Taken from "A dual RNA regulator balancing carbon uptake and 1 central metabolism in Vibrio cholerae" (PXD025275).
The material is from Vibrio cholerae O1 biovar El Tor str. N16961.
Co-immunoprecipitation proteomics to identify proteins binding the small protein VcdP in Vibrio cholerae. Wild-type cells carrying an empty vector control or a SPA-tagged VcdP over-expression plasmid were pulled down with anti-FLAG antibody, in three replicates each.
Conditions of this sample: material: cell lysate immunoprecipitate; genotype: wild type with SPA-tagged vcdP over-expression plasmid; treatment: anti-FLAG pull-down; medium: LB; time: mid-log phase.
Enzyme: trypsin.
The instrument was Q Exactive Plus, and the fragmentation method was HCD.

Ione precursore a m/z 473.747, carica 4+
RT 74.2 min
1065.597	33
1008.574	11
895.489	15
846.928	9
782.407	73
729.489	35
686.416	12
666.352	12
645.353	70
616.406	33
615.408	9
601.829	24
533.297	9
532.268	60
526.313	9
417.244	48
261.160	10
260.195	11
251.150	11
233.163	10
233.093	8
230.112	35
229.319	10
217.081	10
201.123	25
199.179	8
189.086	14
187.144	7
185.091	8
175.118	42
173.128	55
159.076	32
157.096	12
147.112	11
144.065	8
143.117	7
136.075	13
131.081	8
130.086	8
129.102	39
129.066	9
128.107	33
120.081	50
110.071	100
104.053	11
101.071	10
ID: VTGATMEHGLLHIDLER, probability 0.99
Formula: C81H134N24O26S
Calculated mass: 1890.9622 Da
Matched intensity: 65%
Measured neutral mass: 1890.959 Da
Order not fixed by the main ion series: V1-T2, G3-M6, L15-E16
Identified fragments:
1065.597	33 "y(9)"
1008.574	11 "y(8)"
895.489	15 "y(7)"
846.928	9 "unknown"
782.407	73 "y(6)"
729.489	35 "unknown"
686.416	12 "unknown"
666.352	12 "y(11)^2"
645.353	70 "y(5)"
616.406	33 "unknown"
615.408	9 "unknown"
601.829	24 "y(10)^2"
533.297	9 "y(9)^2"
532.268	60 "y(4)"
526.313	9 "unknown"
417.244	48 "y(3)"
261.160	10 "unknown"
260.195	11 "unknown"
251.150	11 "internal LH"
233.163	10 "unknown"
233.093	8 "internal TM"
230.112	35 "internal TGA"
229.319	10 "unknown"
217.081	10 "unknown"
201.123	25 "b(2)"
199.179	8 "unknown"
189.086	14 "unknown"
187.144	7 "unknown"
185.091	8 "unknown"
175.118	42 "y(1)"
173.128	55 "a(2)"
159.076	32 "internal TG"
157.096	12 "unknown"
147.112	11 "unknown"
144.065	8 "unknown"
143.117	7 "unknown"
136.075	13 "unknown"
131.081	8 "internal TG-28"
130.086	8 "unknown"
129.102	39 "unknown"
129.066	9 "internal GA"
128.107	33 "unknown"
120.081	50 "unknown"
110.071	100 "imm(H)"
104.053	11 "imm(M)"
101.071	10 "internal GA-28"